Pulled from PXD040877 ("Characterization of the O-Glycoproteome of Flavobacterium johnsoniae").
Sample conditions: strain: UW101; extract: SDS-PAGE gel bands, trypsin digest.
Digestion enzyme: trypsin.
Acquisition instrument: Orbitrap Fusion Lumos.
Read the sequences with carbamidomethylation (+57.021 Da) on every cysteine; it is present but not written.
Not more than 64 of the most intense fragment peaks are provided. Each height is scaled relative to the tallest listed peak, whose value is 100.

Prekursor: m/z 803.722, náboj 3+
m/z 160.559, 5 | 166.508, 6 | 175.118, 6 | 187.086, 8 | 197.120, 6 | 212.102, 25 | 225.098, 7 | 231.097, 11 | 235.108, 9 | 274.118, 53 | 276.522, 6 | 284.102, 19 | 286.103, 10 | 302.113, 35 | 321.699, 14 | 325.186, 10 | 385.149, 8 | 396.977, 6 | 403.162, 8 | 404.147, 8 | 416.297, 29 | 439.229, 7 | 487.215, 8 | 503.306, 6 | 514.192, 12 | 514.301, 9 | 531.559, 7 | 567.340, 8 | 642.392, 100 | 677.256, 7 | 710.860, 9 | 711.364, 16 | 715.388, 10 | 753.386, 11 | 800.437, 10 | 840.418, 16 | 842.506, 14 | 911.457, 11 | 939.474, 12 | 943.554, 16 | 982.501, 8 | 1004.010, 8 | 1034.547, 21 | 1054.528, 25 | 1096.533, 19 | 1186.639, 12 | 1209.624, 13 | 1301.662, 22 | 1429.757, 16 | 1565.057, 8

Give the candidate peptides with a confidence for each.
DWTEYDAVKDNETSIPEIRK (confidence 0.99)

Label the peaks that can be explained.
y(5)+ = 642.39; a(2)+ = 274.12; b(2)+ = 302.11; y(3)+ = 416.30; y(18)++ = 1054.53; y(11)+ = 1301.66; b(2)-H2O+ = 284.10; y(8)+ = 943.55; y(12)+ = 1429.76; y(5)++ = 321.70; y(7)+ = 842.51; y(16)++ = 939.47; y(10)+ = 1186.64; b(4)-H2O+ = 514.19; internal TE = 231.10; y(12)++ = 715.39; y(14)++ = 800.44; internal KDNE = 487.22; b(3)+ = 403.16; y(17)++ = 1004.01; b(3)-H2O+ = 385.15; b(5)-H2O+ = 677.26